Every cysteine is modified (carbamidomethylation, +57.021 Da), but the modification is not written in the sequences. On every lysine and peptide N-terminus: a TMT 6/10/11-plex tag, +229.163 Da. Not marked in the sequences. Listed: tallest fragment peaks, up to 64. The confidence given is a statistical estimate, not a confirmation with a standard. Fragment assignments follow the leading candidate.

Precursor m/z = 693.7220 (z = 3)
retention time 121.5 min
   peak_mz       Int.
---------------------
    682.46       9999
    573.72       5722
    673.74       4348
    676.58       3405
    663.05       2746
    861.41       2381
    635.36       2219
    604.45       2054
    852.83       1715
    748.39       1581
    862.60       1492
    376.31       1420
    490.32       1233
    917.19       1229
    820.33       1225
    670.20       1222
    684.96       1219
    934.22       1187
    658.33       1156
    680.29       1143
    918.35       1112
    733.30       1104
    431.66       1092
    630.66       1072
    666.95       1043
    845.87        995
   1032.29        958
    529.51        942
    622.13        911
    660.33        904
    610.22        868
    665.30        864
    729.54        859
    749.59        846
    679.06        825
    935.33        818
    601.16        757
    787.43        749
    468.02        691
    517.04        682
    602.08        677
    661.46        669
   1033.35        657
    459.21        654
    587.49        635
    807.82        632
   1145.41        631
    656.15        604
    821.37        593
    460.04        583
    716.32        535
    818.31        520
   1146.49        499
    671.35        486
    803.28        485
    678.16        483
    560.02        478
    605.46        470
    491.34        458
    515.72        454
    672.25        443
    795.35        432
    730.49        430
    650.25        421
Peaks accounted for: 376.31 is y1 +K | 490.32 is y2 +N | 604.45 is y3 +N | 733.30 is y4 +E | 820.33 is y5 +S | 934.22 is y6 +N | 610.22 is y9++ +GNL | 635.36 is b3 +ELY | 748.39 is b4 +L | 861.41 is b5 +I | 1145.41 is b8 +GNL | 573.72 is b8++ | 630.66 is b9++ +N | 673.74 is b10++ +S | 716.32 is y4-NH3 | 803.28 is y5-NH3 | 729.54 is b11-H2O++ | 491.34 is y2 iso1 | 605.46 is y3 iso1 | 821.37 is y5 iso1 | 862.60 is b5 iso1 | 935.33 is y6 iso1 | 1146.49 is b8 iso1
Peptide candidates:
  ELYLIGNLNSENNK, 0.99
Theoretical neutral mass: 2078.1414 Da
Precursor error: +1.3 ppm
Backbone bonds with an ion: 9 of 13
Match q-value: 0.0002
Source protein: Volume-regulated anion channel subunit LRRC8D (LRRC8D, Q7L1W4)
Position in protein: 564-577
Taxon: Homo sapiens
Stretches of unproven order: E1-Y3, G6-L8

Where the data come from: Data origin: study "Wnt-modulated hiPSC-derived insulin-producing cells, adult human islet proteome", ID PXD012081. This sample is of Homo sapiens origin. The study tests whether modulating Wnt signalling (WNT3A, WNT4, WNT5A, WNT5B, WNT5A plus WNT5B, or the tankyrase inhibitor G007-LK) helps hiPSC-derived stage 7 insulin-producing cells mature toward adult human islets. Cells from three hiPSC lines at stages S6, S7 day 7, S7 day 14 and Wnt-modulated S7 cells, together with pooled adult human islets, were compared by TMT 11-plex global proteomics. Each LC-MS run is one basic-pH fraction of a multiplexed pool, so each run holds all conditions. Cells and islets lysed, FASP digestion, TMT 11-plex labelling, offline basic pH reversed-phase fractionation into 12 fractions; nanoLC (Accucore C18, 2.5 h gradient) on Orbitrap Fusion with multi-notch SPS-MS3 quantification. Conditions of this sample: run type: fraction series; material: hiPSC-derived pancreatic endocrine cells and adult pancreatic islets (mixed in TMT pool); extract: basic pH reversed-phase peptide fraction. Peptides were generated by digestion with trypsin. Fragment spectra were generated by CID and measured on Orbitrap Fusion. Fragments were measured at unit resolution, so match them within 0.5 m/z.